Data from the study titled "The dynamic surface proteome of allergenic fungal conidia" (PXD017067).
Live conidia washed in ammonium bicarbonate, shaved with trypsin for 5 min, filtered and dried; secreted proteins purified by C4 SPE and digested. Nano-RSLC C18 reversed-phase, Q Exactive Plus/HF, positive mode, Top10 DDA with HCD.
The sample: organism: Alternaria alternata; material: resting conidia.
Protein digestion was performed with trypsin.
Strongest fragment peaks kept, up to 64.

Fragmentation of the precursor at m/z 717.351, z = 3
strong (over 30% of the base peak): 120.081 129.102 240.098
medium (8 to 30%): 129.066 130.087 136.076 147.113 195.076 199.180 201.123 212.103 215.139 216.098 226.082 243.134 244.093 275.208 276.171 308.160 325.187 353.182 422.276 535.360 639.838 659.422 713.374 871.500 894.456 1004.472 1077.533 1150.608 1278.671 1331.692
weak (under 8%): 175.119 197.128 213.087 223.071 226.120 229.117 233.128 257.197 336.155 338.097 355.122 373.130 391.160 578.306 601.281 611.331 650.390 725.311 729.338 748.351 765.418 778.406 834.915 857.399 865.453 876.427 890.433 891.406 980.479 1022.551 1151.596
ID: (pyro)-QQLENEFGAGAKEDDIFKK
Conf.: confident, 99%
Modifications: cyclisation to pyroglutamate on the N-terminus
Formula: C95H144N24O33
Explained intensity: 73%
Bond coverage: 15 of 18
Observed mass: 2149.031 Da
Stretches of unproven order: Q1-Q2, N5-E6, G10-A11
Peak identities:
120.081 → imm(F)
129.066 → internal-GA
129.102 → y1-H2O
130.087 → y1-NH3
147.113 → y1
201.123 → internal-DI-CO
212.103 → a2
215.139 → internal-LE-CO
216.098 → internal-EN-CO
223.071 → b2-NH3
226.082 → internal-EN-H2O
229.117 → internal-DI
240.098 → b2
243.134 → internal-LE
244.093 → internal-EN
257.197 → y2-H2O
275.208 → y2
276.171 → internal-FK
325.187 → a3
336.155 → b3-NH3
353.182 → b3
391.160 → internal-NEF
422.276 → y3
535.360 → y4
611.331 → y11++
639.838 → y12++
650.390 → y5
713.374 → y13++
725.311 → b6
765.418 → y6
834.915 → y15++
890.433 → y16-H2O++
894.456 → y7
1022.551 → y8
1150.608 → y10
1278.671 → y12